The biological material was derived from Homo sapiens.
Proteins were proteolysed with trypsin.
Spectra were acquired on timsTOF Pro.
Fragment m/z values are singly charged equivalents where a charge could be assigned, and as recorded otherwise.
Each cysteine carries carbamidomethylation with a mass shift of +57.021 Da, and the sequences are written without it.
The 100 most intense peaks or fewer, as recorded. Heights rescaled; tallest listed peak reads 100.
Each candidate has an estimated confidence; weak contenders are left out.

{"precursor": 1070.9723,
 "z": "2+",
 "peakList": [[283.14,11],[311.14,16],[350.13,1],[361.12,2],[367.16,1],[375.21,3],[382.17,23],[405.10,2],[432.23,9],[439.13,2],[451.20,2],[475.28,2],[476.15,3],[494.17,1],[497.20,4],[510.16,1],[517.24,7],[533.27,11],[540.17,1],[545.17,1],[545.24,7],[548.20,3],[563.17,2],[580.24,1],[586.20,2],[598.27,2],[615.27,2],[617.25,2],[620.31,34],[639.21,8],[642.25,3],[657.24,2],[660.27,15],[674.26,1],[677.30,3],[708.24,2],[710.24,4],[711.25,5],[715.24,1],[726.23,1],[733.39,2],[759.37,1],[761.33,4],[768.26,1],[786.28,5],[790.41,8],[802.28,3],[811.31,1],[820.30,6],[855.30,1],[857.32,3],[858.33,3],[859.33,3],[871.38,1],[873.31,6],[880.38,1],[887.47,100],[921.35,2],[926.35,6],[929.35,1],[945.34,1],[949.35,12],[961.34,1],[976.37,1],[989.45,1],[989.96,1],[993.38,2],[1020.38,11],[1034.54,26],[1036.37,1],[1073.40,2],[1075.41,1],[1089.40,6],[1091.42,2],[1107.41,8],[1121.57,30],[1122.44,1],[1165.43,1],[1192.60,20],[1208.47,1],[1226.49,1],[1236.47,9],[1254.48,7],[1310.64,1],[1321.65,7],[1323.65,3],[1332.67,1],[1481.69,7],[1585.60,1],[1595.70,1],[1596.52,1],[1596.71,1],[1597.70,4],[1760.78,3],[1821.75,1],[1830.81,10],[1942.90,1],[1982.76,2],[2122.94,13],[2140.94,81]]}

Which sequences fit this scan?
YFAYDCEASFPGISTGPMK
P(correct): 99%

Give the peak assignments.
y9 at 887.47, prec at 2140.94, y6 at 620.31, y11 at 1121.57, y10 at 1034.54, b3 at 382.17, y12 at 1192.60, b2 at 311.14, b5 at 660.27, b7 at 949.35, a2 at 283.14, b8 at 1020.38, y5 at 533.27, y17 at 1830.81, y4 at 432.23, b10-H2O at 1236.47, b9 at 1107.41, y8 at 790.41, b4 at 545.24, y14 at 1481.69, b10 at 1254.48, a4 at 517.24, y13 at 1321.65, b9-H2O at 1089.40, b6 at 820.30, FAYD internal at 497.20, b5-H2O at 642.25, y3 at 375.21, DCEA internal at 476.15, b6-H2O at 802.28, y7 at 733.39, CEA internal at 361.12, DCE internal at 405.10, YDC internal at 439.13, a7 at 921.35, y16-H2O++ at 871.38, y15 at 1596.71, y16++ at 880.38, y18++ at 989.45, AYDC internal at 510.16, a10 at 1226.49

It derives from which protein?
Laminin subunit beta-1 (LAMB1, P07942), residues 165 to 183.

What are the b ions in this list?
b2, b3, b4, b5, b6, b7, b8, b9 and b10.

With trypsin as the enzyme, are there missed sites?
No, none.